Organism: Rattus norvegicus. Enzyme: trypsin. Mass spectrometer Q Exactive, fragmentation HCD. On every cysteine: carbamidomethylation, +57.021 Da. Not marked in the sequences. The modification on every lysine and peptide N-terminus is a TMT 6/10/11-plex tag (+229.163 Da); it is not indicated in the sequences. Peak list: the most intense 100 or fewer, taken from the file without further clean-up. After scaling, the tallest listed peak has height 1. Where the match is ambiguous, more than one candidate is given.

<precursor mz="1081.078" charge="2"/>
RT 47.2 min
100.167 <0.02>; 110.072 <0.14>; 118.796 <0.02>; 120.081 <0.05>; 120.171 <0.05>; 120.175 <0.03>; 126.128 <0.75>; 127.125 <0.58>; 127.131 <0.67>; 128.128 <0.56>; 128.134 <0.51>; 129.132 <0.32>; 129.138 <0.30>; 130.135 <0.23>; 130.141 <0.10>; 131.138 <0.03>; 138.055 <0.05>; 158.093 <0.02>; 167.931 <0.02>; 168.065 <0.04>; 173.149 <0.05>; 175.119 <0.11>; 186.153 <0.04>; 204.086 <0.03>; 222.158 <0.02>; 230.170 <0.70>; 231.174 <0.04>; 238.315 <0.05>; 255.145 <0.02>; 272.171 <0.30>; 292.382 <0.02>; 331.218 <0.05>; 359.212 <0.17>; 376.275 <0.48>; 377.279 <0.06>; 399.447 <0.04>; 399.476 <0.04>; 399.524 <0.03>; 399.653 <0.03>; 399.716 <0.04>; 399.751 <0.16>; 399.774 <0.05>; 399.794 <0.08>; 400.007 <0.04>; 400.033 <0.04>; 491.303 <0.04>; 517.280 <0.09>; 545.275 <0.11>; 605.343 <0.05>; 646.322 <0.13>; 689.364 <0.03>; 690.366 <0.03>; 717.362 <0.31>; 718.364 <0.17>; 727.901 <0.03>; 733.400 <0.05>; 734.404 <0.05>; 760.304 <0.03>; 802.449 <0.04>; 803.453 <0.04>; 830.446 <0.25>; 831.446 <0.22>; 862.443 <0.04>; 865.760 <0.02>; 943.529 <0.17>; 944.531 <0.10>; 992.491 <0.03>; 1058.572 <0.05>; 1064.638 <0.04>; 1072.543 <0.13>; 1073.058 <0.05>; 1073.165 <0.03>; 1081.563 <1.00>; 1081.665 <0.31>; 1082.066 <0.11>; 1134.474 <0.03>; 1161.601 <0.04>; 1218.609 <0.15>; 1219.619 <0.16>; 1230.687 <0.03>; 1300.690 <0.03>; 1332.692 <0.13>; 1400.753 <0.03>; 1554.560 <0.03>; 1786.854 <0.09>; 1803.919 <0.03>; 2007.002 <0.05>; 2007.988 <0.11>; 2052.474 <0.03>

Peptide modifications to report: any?
Negative.

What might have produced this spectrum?
EGETAILGGIEEQNDK
Probability correct: 0.99
Could also be: none in contention

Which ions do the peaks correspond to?
126.128 reporter ion; 127.125 reporter ion; 127.131 reporter ion; 128.128 reporter ion; 128.134 reporter ion; 129.132 reporter ion; 129.138 reporter ion; 130.135 reporter ion; 130.141 reporter ion; 131.138 reporter ion; 230.170 tag ion; 231.174 tag ion+i; 331.218 a1; 359.212 b1; 376.275 y1; 377.279 y1+i; 491.303 y2; 517.280 a3; 545.275 b3; 605.343 y3; 646.322 b4; 689.364 a5; 690.366 a5+i; 717.362 b5; 718.364 b5+i; 733.400 y4; 734.404 y4+i; 802.449 a6; 803.453 a6+i; 830.446 b6; 831.446 b6+i; 862.443 y5; 943.529 b7; 944.531 b7+i; 1072.543 precursor-NH3²⁺; 1161.601 y8; 1218.609 y9; 1219.619 y9+i

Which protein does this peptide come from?
Cytokine receptor-like factor 3 (Crlf3, A0A8I6AEZ7), residues 176 to 191; number of other genes with the same peptide: 1.